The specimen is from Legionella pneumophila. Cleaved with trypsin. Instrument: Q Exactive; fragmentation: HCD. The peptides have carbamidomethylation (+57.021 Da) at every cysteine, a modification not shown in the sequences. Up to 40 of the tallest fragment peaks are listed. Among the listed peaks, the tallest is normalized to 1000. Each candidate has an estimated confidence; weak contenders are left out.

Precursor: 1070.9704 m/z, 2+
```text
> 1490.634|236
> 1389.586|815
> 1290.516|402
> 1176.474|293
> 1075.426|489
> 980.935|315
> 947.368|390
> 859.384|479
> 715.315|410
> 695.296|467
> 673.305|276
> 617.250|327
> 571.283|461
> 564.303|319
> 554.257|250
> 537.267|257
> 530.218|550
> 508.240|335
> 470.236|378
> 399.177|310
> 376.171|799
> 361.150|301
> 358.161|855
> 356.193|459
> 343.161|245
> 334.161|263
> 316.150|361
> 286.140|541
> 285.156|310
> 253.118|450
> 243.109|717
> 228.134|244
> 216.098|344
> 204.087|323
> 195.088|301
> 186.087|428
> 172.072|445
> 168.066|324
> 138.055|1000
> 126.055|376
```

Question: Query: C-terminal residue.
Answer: Tyrosine, symbol Y.

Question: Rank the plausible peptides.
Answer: HGGFMSGGSEQTNVTNLGNAY
Certainty: confident

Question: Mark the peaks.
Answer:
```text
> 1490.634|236 b15
> 1389.586|815 b14
> 1290.516|402 b13
> 1176.474|293 b12
> 1075.426|489 b11
> 980.935|315 none
> 947.368|390 b10
> 859.384|479 b17^2+
> 715.315|410 none
> 695.296|467 b14^2+
> 673.305|276 none
> 617.250|327 b6
> 571.283|461 none
> 564.303|319 none
> 554.257|250 none
> 537.267|257 y5
> 530.218|550 b5
> 508.240|335 none
> 470.236|378 none
> 399.177|310 b4
> 376.171|799 none
> 361.150|301 none
> 358.161|855 none
> 356.193|459 internal-LGNA
> 343.161|245 none
> 334.161|263 none
> 316.150|361 none
> 286.140|541 none
> 285.156|310 internal-NLG
> 253.118|450 y2
> 243.109|717 internal-GNA
> 228.134|244 none
> 216.098|344 none
> 204.087|323 none
> 195.088|301 b2
> 186.087|428 none
> 172.072|445 none
> 168.066|324 none
> 138.055|1000 none
> 126.055|376 none
```

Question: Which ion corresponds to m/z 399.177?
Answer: Peak m/z 399.177 -> b4: the first 4 residues (HGGF), charge 1+.

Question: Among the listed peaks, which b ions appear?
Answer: b2, b4, b5, b6, b10, b11, b12, b13, b14, b15 and b17.

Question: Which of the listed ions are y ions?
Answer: y2 and y5.

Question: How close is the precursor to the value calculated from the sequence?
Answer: Computed m/z 1070.9713, giving -0.8 ppm error.